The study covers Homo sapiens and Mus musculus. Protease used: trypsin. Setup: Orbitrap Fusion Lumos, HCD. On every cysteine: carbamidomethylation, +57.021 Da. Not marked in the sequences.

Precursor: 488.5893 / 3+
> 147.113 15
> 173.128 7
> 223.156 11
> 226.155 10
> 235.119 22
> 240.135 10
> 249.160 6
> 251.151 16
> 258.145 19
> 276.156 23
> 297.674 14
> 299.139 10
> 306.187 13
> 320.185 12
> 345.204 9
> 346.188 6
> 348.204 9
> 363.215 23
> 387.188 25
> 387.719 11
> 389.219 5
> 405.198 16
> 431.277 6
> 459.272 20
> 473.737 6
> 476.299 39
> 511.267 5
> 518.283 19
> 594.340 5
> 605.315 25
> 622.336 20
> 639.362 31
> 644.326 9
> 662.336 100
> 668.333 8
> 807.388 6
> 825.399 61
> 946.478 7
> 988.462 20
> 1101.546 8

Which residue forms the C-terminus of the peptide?
Lysine, written K.

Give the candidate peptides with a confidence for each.
KPHIYYGSLEEK 99%

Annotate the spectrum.
y6 = 662.336; y7 = 825.399; b4 = 476.299; b5 = 639.362; y5 = 605.315; y3-H2O = 387.188; b3 = 363.215; y2 = 276.156; int. PH = 235.119; y8 = 988.462; b4-NH3 = 459.272; b5-NH3 = 622.336; y4 = 518.283; y2-H2O = 258.145; int. HI = 251.151; y3 = 405.198; y1 = 147.113; b5++ = 320.185; int. HI-CO = 223.156; b2 = 226.155; b3-H2O = 345.204; int. PHI = 348.204; y6-H2O = 644.326; y9 = 1101.546; y11++ = 668.333; b8 = 946.478; y7-H2O = 807.388; b3-NH3 = 346.188; int. PHIY = 511.267

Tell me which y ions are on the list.
y1, y2, y3, y4, y5, y6, y7, y8, y9 and y11.